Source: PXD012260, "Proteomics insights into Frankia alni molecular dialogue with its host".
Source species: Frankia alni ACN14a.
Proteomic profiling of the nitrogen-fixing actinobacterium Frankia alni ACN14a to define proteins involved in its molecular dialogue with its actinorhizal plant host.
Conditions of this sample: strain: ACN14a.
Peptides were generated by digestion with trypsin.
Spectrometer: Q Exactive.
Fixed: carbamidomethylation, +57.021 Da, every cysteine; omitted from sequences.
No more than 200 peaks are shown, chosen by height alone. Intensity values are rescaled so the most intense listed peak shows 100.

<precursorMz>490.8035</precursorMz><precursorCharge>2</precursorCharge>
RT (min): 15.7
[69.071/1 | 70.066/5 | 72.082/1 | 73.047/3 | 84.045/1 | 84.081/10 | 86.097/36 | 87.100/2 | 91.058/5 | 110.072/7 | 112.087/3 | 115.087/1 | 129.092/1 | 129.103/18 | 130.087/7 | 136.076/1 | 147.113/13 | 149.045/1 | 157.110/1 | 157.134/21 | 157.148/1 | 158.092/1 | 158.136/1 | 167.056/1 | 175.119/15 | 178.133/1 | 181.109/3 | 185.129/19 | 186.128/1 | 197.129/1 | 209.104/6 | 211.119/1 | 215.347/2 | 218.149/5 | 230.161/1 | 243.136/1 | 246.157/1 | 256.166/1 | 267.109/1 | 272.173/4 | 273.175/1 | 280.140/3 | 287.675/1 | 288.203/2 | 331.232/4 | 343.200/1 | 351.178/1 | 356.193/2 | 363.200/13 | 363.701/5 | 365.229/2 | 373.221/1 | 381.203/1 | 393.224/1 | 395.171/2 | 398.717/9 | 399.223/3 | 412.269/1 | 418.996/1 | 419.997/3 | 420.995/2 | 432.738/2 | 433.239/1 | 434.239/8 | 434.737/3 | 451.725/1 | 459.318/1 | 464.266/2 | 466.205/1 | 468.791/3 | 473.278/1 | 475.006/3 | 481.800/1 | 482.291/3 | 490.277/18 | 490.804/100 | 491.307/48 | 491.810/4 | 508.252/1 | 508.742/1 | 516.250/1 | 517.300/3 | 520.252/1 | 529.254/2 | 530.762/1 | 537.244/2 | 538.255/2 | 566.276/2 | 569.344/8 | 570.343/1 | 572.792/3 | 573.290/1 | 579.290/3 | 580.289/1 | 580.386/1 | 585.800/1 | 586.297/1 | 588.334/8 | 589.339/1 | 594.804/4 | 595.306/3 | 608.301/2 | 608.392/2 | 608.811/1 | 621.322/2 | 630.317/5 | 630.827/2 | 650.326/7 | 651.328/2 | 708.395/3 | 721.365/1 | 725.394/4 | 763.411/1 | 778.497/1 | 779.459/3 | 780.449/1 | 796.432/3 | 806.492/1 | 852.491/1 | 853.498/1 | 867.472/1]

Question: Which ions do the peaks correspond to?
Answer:
70.066 → imm. P
72.082 → imm. V
86.097 → imm. L/I
87.100 → imm. L/I isotope
112.087 → imm. R-NH3
157.110 → y1-H2O
157.134 → a2
158.092 → y1-NH3
158.136 → a2 isotope
175.119 → y1
185.129 → b2
246.157 → b5-H2O²⁺
256.166 → b3
356.193 → y3-NH3
373.221 → y3
412.269 → b4
481.800 → parent-H2O²⁺
482.291 → parent-NH3²⁺
490.804 → parent²⁺
491.307 → parent²⁺ isotope
491.810 → parent²⁺ 2nd isotope
569.344 → y5
570.343 → y5 isotope
608.392 → b6
778.497 → a8
779.459 → y7-NH3
806.492 → b8

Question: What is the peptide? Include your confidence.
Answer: ALARPVPTR (confidence 95%)
Probable second peptide in the scan: IAAHAADLAK, 2+, precursor 490.78. Ions: y1 147.113, y2 218.149, y3 331.232, b4 393.224, b5 464.266, y5 517.300, y6 588.334, b7 650.326, y7 725.394, b8 763.411, y8 796.432, y9 867.472